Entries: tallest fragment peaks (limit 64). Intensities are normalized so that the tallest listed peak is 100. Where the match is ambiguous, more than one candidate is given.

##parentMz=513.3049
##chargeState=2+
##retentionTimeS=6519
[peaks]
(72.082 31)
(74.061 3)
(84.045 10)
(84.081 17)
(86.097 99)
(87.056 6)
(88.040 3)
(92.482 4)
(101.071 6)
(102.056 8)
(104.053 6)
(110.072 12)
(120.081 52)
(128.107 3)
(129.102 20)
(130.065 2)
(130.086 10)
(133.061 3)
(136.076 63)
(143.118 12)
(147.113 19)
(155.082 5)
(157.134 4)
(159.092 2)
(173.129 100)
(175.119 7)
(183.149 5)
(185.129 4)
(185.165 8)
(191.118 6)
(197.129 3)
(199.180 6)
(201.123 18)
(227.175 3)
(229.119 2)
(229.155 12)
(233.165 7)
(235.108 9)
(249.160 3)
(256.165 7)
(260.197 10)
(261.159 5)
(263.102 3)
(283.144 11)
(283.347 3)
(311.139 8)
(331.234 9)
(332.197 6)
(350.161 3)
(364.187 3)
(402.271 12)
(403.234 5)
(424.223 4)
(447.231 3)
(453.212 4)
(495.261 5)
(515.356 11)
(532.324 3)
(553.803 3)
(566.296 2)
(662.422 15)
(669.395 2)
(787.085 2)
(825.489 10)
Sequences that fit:
- SLYFIAALK - 0.99
Matched intensity: 72%
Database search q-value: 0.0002
From protein: Epidermal retinal dehydrogenase 2 (LOC127370060, A0A8P4K722)
Protein's organism: Dicentrarchus labrax
Neutral mass: 1024.595 Da
Annotated peaks:
84.081 imm K-NH3
86.097 imm L/I
120.081 imm F
129.102 y1-H2O
130.086 y1-NH3
136.076 imm Y
147.113 y1
157.134 internal IA-CO
173.129 a2
185.129 internal IA
201.123 b2
233.165 internal FI-CO
256.165 internal IAA
260.197 y2
261.159 internal FI
283.144 internal YF-CO
311.139 internal YF
331.234 y3
332.197 internal FIA
364.187 b3
402.271 y4
403.234 internal FIAA
424.223 internal LYF
495.261 internal YFIA
515.356 y5
662.422 y6
825.489 y7

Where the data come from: In terms of species, the sample is from Dicentrarchus labrax. Sample conditions: material: liver; time: 85 days of feeding. Digested with trypsin. The data come from Q Exactive.